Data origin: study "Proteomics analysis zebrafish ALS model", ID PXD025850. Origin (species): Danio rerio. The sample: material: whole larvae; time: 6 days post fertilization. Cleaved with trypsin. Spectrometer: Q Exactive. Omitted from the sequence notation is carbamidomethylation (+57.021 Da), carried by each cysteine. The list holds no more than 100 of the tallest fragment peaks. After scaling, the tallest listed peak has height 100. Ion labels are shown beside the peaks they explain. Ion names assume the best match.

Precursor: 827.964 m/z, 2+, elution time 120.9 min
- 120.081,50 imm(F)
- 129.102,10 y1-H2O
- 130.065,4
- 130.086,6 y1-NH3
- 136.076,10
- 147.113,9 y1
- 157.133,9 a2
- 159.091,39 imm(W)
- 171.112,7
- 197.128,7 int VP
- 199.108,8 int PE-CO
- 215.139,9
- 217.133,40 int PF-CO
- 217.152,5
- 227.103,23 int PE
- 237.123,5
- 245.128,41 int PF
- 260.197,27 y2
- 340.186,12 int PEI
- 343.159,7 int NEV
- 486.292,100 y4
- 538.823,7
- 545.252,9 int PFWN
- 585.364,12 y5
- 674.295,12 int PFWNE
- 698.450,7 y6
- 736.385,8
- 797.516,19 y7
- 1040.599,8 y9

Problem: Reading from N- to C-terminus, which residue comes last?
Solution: Lysine (K).

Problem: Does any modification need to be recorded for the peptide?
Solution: Negative.

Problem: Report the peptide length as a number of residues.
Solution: A total of 14 residues.

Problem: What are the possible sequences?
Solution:
1) ALPFWNEVIVPEIK - 99%

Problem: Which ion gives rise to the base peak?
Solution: The peak at m/z 486.292 is assigned to y4, which represents the last 4 residues (PEIK), charge 1+.

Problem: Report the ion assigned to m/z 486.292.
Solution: m/z 486.292 represents y4, namely the last 4 residues (PEIK), charge 1+.